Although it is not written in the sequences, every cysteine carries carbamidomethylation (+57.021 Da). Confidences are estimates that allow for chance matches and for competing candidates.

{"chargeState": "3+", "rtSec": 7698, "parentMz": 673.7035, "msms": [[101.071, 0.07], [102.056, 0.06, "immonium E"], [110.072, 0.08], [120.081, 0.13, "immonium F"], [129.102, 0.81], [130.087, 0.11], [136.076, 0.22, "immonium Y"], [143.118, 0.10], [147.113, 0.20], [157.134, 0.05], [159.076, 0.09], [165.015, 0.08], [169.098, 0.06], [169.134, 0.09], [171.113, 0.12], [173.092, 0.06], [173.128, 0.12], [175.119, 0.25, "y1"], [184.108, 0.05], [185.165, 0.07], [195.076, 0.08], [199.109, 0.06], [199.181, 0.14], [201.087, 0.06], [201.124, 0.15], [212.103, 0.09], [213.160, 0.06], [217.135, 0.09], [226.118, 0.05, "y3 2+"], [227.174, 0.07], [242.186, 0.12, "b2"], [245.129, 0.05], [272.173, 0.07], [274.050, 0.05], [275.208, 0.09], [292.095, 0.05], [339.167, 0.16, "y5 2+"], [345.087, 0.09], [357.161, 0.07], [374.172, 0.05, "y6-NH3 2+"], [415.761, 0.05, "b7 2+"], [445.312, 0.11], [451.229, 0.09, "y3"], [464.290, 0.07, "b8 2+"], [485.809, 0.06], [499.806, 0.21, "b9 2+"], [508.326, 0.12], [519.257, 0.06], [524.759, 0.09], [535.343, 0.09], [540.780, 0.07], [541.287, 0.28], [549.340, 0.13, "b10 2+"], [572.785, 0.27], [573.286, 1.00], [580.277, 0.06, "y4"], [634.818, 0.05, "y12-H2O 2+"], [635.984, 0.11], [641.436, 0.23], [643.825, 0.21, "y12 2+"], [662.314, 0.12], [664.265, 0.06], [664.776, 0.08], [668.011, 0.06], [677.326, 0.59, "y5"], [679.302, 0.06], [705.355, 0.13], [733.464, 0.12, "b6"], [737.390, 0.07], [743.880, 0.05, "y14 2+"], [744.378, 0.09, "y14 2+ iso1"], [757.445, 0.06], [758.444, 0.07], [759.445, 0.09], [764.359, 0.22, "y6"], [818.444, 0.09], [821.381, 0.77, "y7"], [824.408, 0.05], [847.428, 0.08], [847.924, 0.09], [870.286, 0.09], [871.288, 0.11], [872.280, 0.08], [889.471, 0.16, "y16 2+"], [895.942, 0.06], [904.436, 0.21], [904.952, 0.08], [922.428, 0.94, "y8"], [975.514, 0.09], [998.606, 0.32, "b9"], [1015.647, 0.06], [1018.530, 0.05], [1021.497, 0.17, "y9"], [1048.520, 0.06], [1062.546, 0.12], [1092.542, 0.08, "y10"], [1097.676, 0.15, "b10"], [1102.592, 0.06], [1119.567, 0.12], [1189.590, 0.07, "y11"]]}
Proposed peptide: LKYKVTPPAVTGSPEFER
Confidence: 99%
Other candidates: n/a
Modifications: none
Elemental formula: C93H147N23O27
Explained intensity: 41%
Measured neutral mass: 2018.089 Da

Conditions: Species of origin: Homo sapiens. Recorded for this sample: strain: HCC1937; material: cells; extract: HLA class I bound peptides (immunoprecipitation); method: Q Exactive. The peptide ions were fragmented by HCD.